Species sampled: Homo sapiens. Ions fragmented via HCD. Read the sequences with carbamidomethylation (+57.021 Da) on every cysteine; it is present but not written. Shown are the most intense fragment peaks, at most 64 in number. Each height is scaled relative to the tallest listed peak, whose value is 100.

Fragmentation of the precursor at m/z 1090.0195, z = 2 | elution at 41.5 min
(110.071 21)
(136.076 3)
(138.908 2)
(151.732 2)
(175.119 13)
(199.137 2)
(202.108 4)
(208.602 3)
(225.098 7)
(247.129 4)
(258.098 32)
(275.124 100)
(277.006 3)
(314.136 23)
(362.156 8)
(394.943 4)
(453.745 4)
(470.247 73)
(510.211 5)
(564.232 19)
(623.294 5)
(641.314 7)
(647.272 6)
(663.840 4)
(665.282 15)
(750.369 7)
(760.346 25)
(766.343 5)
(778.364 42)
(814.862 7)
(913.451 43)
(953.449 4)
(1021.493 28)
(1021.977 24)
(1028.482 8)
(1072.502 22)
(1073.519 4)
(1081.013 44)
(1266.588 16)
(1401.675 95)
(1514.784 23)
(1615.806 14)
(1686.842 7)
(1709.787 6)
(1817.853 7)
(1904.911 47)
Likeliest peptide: HHSMATLPYLDSGALDGTHR (99%)
Modifications: none
Bonds covered: 11 of 19
Source protein: CMP-N-acetylneuraminate-beta-galactosamide-alpha-2,3-sialyltransferase 2 (ST3GAL2, Q16842)
Position in protein: 28-47
Neutral mass: 2178.024 Da
Labelled peaks:
ion	m/z
immonium H	110.071
immonium Y	136.076
y1	175.119
int(HS)	225.098
a2	247.129
b2	275.124
b3	362.156
y4	470.247
b5	564.232
b6-H2O	647.272
b6	665.282
a7	750.369
b7	778.364
y9	913.451
y19++	1021.493
y10	1028.482
prec-H2O++	1081.013
b11	1266.588
y13	1401.675
y15	1615.806
y16	1686.842
b16	1709.787
y18	1904.911